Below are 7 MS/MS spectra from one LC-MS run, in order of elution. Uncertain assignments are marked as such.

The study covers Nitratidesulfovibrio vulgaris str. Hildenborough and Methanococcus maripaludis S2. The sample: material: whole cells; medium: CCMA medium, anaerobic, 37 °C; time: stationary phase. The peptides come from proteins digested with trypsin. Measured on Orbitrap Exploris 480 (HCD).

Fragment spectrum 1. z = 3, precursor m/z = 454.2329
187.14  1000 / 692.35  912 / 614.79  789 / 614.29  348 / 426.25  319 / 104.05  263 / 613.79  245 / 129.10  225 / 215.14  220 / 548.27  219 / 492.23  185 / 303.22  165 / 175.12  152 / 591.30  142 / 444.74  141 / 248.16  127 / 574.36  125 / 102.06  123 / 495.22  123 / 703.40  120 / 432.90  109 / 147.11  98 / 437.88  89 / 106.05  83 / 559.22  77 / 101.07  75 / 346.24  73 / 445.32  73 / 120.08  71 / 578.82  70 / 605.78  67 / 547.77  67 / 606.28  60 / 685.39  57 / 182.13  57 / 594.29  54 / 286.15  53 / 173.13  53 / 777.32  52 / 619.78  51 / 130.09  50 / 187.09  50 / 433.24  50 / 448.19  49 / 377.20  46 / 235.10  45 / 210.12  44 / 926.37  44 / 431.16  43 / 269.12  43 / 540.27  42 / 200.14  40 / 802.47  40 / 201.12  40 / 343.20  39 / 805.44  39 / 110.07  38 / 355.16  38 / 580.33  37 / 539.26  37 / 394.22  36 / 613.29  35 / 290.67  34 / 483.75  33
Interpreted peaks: 101.07 immonium Q; 102.06 immonium E; 104.05 immonium M; 129.10 y(1)-H2O; 130.09 y(1)-NH3; 147.11 y(1); 343.20 y(6)-H2O++; 346.24 y(3); 431.16 b(4); 432.90 p-CH4SO+++; 445.32 y(4); 495.22 b(5)-CH4SO; 559.22 b(5); 574.36 y(5); 578.82 y(10)++; 594.29 b(6)-CH4SO; 685.39 y(6)-H2O; 703.40 y(6); 802.47 y(7)
Suggested sequence: M(+15.99)GPEQVEEVAKK
Certainty: fairly high, 90%
Competing matches: none in contention
Formula: C57H97N15O21S
Error: +4.7 ppm
Species: Methanococcus maripaludis

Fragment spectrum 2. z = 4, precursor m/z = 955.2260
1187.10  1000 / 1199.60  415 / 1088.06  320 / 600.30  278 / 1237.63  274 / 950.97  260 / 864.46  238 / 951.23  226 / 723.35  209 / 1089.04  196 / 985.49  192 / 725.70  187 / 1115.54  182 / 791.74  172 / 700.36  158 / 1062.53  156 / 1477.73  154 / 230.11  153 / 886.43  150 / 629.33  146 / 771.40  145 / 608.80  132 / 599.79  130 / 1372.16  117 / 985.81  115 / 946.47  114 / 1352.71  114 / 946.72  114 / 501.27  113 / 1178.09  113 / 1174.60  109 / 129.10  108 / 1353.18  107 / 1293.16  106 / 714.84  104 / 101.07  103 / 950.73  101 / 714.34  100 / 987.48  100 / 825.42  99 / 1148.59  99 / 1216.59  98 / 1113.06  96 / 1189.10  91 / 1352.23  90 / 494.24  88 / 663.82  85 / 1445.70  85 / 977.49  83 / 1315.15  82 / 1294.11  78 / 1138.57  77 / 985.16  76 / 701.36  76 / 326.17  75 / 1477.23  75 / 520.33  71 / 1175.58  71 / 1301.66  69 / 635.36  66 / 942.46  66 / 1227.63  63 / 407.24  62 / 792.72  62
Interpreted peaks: 101.07 immonium Q; 129.10 y(1)-H2O; 230.11 int(TQ); 494.24 b(10)++; 501.27 b(5); 599.79 b(12)-H2O++; 600.30 y(10)++; 608.80 b(12)++; 629.33 b(6); 663.82 b(13)-H2O++; 700.36 b(7); 714.34 b(14)-H2O++; 714.84 b(14)-NH3++; 723.35 b(14)++; 725.70 y(18)+++; 771.40 b(8); 791.74 y(20)+++; 825.42 y(21)+++; 886.43 b(9); 950.73 p-H2O++++; 950.97 p-NH3++++; 951.23 p-NH3++++ isotope; 987.48 b(10); 1088.06 y(18)++; 1115.54 b(11); 1138.57 y(19)++; 1178.09 y(20)-H2O++; 1187.10 y(20)++; 1199.60 y(10); 1216.59 b(12); 1237.63 y(21)++; 1293.16 y(22)-NH3++; 1301.66 y(22)++; 1445.70 b(14)
Suggested sequence: KETAAQAADTQTQTPTPEAHEWLIPEEGRDQLQK
Certainty: fairly high, 90%
Competing matches: none in contention
Formula: C163H257N47O59
Error: +5.1 ppm
Species: Nitratidesulfovibrio vulgaris

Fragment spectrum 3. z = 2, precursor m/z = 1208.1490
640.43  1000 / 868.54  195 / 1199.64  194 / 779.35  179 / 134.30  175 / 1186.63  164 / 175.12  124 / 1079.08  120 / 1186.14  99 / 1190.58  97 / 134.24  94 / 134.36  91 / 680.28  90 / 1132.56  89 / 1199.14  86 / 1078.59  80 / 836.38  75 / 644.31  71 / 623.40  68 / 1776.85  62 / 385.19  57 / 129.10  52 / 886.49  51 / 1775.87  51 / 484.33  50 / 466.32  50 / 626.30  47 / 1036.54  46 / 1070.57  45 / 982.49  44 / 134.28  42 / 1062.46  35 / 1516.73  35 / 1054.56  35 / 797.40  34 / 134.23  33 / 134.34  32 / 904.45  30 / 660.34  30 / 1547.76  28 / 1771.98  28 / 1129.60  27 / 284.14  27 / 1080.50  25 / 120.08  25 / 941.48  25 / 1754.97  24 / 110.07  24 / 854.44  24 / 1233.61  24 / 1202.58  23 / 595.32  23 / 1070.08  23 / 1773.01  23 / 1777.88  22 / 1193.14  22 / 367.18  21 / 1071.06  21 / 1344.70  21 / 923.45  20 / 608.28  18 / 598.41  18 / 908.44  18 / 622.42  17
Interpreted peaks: 175.12 y(1); 284.14 int(PW); 367.18 int(TPW-H2O); 385.19 int(TPW); 466.32 int(PVIR); 595.32 int(PWTPL); 623.40 y(5)-NH3; 626.30 b(6)-H2O; 640.43 y(5); 644.31 b(6); 854.44 b(8); 868.54 y(7); 886.49 y(16)++; 941.48 b(9); 1036.54 b(10)-H2O; 1054.56 b(10); 1070.08 y(19)-NH3++; 1070.57 y(19)-NH3++ isotope; 1078.59 y(19)++; 1079.08 y(19)++ isotope; 1199.14 p-H2O++; 1199.64 p-NH3++; 1344.70 y(12)-NH3; 1547.76 b(15); 1754.97 y(16)-NH3; 1771.98 y(16); 1775.87 b(17)
Suggested sequence: SATPWTPLSISYGADLDPVIRR
Certainty: fairly high, 90%
Competing matches: none in contention
Formula: C109H171N29O33
Error: +9.9 ppm
Species: Nitratidesulfovibrio vulgaris

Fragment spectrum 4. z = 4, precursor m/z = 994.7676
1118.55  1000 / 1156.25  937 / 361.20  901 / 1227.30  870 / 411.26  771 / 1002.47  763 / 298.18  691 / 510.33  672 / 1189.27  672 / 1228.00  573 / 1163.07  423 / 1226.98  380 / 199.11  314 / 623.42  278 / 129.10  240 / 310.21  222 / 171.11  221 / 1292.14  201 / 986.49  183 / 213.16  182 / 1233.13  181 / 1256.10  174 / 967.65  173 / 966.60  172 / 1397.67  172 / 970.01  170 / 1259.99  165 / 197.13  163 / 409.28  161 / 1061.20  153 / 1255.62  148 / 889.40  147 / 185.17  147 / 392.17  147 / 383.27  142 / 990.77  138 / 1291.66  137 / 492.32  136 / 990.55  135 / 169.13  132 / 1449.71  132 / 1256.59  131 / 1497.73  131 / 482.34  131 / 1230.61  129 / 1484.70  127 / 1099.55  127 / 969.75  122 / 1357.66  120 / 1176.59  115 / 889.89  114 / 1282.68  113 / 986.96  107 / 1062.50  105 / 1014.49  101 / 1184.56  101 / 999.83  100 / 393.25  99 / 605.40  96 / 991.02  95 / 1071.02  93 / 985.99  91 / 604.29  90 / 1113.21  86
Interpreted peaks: 169.13 int(PV-CO); 171.11 a(2); 185.17 int(VL-CO); 197.13 int(PV); 199.11 b(2); 213.16 int(VL); 298.18 b(3); 310.21 int(PVL); 361.20 y(2); 383.27 a(4); 393.25 b(4)-H2O; 409.28 int(PVLV); 411.26 b(4); 482.34 a(5); 492.32 b(5)-H2O; 510.33 b(5); 604.29 y(5); 605.40 b(6)-H2O; 623.42 b(6); 999.83 y(26)+++; 1002.47 y(9); 1014.49 y(17)++; 1061.20 y(28)+++; 1099.55 y(29)+++; 1118.55 y(30)+++; 1156.25 y(31)+++; 1163.07 y(20)++; 1189.27 y(32)+++; 1226.98 y(33)+++; 1259.99 y(34)+++; 1449.71 y(25)++
Suggested sequence: TPVLVLGDAIVGQMKEPVTPWKRDDLDPATEGADWR
Certainty: fairly high, 90%
Competing matches: none in contention
Formula: C177H279N47O55S
Error: +5.3 ppm
Species: Nitratidesulfovibrio vulgaris

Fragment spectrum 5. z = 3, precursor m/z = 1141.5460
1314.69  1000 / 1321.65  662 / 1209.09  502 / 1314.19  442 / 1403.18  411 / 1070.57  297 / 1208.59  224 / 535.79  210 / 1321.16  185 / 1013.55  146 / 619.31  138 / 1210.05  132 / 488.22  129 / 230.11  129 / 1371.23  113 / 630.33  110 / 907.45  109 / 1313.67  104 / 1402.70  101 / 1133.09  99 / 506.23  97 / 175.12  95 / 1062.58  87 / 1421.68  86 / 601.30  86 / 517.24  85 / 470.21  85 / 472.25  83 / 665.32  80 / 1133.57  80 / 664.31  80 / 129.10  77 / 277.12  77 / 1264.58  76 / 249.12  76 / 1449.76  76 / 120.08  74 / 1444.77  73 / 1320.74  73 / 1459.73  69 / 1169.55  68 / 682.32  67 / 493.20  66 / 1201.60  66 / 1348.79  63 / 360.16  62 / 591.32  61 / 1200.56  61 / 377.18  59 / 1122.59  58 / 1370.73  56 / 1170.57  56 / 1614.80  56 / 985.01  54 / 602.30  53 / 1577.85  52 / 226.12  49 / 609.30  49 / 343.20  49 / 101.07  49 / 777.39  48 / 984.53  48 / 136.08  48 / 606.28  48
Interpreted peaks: 101.07 immonium Q; 120.08 immonium F; 136.08 immonium Y; 175.12 y(1); 249.12 a(2); 277.12 b(2); 360.16 b(3)-H2O; 488.22 b(4)-H2O; 506.23 b(4); 591.32 a(5); 601.30 b(5)-H2O; 619.31 b(5); 907.45 y(7); 1169.55 y(9)
Suggested sequence: EFTQIYPQPGWVEHNANEIFDTQSWVMR
Certainty: low, 60%
Competing matches: none of these, low, 40%
Further peaks fit a co-eluting peptide: IANRPLTGVEALITGQGALQGYMPPFVGTPAER/3 at m/z 1142.29, with 472.25 y(4); 630.33 y(6); 1070.57 y(10); 1348.79 b(13)

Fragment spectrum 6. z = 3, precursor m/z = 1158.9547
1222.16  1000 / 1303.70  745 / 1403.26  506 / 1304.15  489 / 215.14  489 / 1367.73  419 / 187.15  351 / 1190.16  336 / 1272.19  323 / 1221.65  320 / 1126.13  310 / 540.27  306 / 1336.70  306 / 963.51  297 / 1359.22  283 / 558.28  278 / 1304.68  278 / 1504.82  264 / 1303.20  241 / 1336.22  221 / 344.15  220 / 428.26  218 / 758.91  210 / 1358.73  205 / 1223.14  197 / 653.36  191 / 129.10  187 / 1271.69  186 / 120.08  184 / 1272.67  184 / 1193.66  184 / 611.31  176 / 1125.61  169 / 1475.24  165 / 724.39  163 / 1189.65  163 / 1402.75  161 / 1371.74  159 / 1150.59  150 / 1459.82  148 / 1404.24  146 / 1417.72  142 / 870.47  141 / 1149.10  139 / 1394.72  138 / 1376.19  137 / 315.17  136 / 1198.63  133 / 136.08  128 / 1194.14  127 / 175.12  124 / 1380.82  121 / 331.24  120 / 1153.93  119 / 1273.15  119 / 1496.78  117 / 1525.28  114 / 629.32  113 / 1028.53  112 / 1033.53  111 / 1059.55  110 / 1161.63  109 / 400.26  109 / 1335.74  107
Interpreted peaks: 120.08 immonium F; 129.10 y(1)-H2O; 136.08 immonium Y; 187.15 a(2); 215.14 b(2); 331.24 y(3); 344.15 int(IDD); 540.27 b(5)-H2O; 558.28 b(5); 653.36 b(6)-H2O; 724.39 b(7)-H2O; 870.47 b(8); 1033.53 b(9); 1059.55 y(19)++; 1149.10 y(21)-NH3++; 1221.65 y(23)++; 1303.20 y(24)++; 1358.73 y(25)-NH3++; 1380.82 y(12); 1402.75 y(26)++; 1403.26 y(26)++ isotope
Suggested sequence: TIIDDLAQYGAPVM(+15.99)LFSGGEPLVRQDLVELAK
Certainty: fairly high, 90%
Competing matches: none in contention
Formula: C156H252N38O49S
Error: +8.8 ppm
Species: Nitratidesulfovibrio vulgaris

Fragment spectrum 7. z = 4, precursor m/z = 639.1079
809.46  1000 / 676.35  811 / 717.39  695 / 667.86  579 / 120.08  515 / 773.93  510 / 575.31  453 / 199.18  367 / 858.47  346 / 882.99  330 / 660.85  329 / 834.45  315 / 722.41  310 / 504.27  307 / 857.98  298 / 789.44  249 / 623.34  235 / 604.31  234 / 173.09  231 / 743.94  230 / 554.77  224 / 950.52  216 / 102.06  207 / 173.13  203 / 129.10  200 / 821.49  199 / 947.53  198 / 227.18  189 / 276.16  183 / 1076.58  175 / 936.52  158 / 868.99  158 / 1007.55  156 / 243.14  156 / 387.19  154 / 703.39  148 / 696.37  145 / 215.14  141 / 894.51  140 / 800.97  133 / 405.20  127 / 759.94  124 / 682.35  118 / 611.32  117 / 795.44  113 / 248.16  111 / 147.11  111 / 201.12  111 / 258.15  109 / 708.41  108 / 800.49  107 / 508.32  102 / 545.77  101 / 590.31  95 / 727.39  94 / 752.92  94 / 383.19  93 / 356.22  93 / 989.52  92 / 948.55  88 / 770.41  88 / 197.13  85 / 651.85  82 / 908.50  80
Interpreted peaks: 102.06 immonium E; 120.08 immonium F; 129.10 y(1)-H2O; 147.11 y(1); 173.09 int(TA); 173.13 int(VT-CO); 197.13 int(LT-H2O); 199.18 a(2); 201.12 int(VT); 215.14 int(LT); 227.18 b(2); 243.14 int(LE); 258.15 y(2)-H2O; 276.16 y(2); 356.22 b(3); 387.19 y(3)-H2O; 405.20 y(3); 504.27 y(4); 575.31 y(5); 667.86 b(11)++; 676.35 y(6); 717.39 b(12)++; 727.39 y(13)-H2O++; 773.93 b(13)++; 789.44 y(7); 809.46 b(14)++; 882.99 b(15)++; 908.50 b(8)-H2O; 989.52 y(9)-H2O; 1007.55 y(9)
Suggested sequence: ILEIEQVTRHDVIAFLTAVEEK
Certainty: high, 98%
Competing matches: none in contention
Formula: C115H189N29O36
Error: +6.8 ppm
Species: Nitratidesulfovibrio vulgaris